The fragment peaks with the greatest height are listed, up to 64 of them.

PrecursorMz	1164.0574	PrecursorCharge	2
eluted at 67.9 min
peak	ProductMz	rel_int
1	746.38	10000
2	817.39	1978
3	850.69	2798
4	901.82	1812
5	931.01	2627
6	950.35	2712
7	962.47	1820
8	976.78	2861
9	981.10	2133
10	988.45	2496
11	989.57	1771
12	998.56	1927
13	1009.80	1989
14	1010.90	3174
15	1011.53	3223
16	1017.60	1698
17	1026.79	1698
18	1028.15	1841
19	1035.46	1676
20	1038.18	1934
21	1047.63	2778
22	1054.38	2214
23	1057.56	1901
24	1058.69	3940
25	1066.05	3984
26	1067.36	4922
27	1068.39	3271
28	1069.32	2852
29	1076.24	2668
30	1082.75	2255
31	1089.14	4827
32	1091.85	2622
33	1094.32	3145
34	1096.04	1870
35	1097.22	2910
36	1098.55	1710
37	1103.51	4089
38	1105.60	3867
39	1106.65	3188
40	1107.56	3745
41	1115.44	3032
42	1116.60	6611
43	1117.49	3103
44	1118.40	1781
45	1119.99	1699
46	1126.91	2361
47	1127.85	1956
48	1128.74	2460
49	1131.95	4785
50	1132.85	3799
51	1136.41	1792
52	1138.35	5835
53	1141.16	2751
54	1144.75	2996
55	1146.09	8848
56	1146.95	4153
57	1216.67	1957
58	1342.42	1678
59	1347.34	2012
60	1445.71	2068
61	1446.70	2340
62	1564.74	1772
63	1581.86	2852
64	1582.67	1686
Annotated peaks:
746.38,y8
1103.51,y11 +NEN
1216.67,y12 +L
1446.70,y14 +TE
1082.75,y21^2+
1581.86,b14
1564.74,b14-NH3
1582.67,b14 isotope
Match: YELLGTGFTELNENPGAQ[+0.9840]SASK
Match probability: 45%
Next best: nothing close
Measured neutral mass: 2326.100 Da

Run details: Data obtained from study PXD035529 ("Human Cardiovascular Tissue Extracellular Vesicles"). Experimental condition: organism: Homo sapiens; material: aortic valve tissue extracellular vesicles. Protease for the digest: trypsin. Acquisition details: instrument Orbitrap Fusion Lumos, fragmentation CID. Fragments were measured at unit resolution, so match them within 0.5 m/z.